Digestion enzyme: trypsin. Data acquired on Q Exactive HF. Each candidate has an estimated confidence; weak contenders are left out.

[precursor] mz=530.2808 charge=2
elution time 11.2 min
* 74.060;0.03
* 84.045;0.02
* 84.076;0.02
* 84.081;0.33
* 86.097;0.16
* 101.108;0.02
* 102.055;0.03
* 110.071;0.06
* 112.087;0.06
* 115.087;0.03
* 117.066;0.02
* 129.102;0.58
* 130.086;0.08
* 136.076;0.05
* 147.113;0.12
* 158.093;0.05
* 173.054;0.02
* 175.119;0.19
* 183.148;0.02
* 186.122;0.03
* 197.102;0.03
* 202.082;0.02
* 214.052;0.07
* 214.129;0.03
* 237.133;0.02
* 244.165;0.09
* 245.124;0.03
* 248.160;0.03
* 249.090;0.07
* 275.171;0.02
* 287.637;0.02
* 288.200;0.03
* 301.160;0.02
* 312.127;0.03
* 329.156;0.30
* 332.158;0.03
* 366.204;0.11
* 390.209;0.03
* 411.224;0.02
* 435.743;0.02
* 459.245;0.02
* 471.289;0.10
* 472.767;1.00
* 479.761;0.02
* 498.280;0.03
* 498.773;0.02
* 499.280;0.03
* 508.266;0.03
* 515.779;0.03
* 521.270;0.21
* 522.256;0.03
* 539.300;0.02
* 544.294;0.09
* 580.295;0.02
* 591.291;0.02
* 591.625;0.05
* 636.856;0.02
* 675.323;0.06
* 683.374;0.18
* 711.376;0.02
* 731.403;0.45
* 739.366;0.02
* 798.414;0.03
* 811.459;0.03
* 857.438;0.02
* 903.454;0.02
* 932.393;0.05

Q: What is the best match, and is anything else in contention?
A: DGRPITASSR (0.99)

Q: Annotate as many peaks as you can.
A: y9^2 = 472.767 | y7 = 731.403 | b3 = 329.156 | y5 = 521.270 | y1 = 175.119 | immonium L/I = 86.097 | y7^2 = 366.204 | immonium R-NH3 = 112.087 | y1-NH3 = 158.093 | b8 = 798.414 | y2-NH3 = 245.124 | immonium T = 74.060 | int(GR) = 214.129 | b3-NH3 = 312.127 | y3-NH3 = 332.158 | a3 = 301.160 | y8-NH3^2 = 435.743 | b7 = 711.376 | b2 = 173.054 | b5 = 539.300

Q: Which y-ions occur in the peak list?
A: y1, y5, y7 and y9.

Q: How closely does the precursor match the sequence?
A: The mass error is +0.2 ppm, as the calculated m/z is 530.2807.

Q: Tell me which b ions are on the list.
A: b2, b3, b5, b7 and b8.

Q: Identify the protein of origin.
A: Titin (A0A7M7QQV0), residues 779 to 788 (shared; other genes: 8).